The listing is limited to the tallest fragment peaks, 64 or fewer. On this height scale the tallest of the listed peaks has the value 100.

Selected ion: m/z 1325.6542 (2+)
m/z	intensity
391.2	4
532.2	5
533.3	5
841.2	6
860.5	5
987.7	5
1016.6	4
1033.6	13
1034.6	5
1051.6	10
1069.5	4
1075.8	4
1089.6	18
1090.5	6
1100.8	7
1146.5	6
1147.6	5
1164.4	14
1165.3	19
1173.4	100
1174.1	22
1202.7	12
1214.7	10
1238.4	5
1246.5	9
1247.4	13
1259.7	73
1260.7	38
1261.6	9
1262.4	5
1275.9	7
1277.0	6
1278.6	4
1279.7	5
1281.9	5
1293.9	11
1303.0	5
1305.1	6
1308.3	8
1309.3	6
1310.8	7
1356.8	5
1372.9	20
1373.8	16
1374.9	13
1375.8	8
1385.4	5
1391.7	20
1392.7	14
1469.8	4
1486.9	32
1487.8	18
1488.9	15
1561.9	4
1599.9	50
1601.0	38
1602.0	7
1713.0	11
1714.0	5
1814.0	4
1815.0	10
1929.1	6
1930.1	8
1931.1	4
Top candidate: ASM(+15.99)PGMMDTILNLGLNDEVVAAMIK, toss-up, 60%; ASMPGMM(+15.99)DTILNLGLNDEVVAAMIK, long shot, 20%; ASMPGM(+15.99)MDTILNLGLNDEVVAAMIK, long shot, 15%
These differ only in where the modification sits.
Interpreted peaks (top candidate): y3 391.2 | y5 533.3 | y8 860.5 | y10 1089.6 | y11 1202.7 | y12 1259.7 | y13 1372.9 | y14 1486.9 | y15 1599.9 | y16 1713.0 | y17 1814.0 | y18 1929.1 | y22++ 1173.4 | y23++ 1246.5 | b10 1051.6 | b12 1278.6 | b13 1391.7 | b15 1561.9 | y14-NH3 1469.8 | b10-H2O 1033.6 | b11-H2O 1146.5 | y22-H2O++ or b11 1164.4 | b10-H2O isotope 1034.6 | y10 isotope 1090.5 | b11-H2O isotope 1147.6 | y12 isotope 1260.7 | y13 isotope 1373.8 | b13 isotope 1392.7 | y14 isotope 1487.8 | y15 isotope 1601.0 | y16 isotope 1714.0 | y18 isotope 1930.1

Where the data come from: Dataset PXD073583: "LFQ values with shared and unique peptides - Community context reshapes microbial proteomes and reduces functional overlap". Synthetic consortia of gut-derived bacteria were grown as single cultures, pairwise cultures and four-member communities in YCFA medium with wheat straw fiber or fructose as the carbon source. Proteomes of cell pellets and supernatants were profiled to test how community partners, versus carbon source, shape each species' protein abundance and functional overlap. Recorded for this sample: medium: YCFA medium. Digestion: trypsin. Fragmentation used: CID. Fragment masses are of low resolution, good to about 0.5 m/z.